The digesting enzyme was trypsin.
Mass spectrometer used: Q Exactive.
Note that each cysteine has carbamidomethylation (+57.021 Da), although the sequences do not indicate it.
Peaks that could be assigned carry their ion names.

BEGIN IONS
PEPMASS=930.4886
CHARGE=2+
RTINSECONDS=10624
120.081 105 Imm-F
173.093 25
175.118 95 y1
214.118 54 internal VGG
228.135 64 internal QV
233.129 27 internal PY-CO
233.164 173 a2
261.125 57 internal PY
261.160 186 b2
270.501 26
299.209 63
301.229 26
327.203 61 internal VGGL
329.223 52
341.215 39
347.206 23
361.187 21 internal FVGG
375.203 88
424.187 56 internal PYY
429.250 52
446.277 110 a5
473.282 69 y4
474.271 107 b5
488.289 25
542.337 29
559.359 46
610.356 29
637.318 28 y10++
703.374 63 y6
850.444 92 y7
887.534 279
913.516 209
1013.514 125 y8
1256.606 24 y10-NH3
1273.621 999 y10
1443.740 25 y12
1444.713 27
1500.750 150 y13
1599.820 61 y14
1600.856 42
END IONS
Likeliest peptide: IFVGGLPYYFTEAQVR (99%)
Chemical formula: C90H130N20O23 | Calculated monoisotopic mass: 1858.9618 Da | Precursor mass error: +0.5 ppm | Share of listed intensity explained: 72% | Measured neutral mass: 1858.963 Da | Order not shown by the fragments: I1-F2, P7-Y8, T11-E12, A13-V15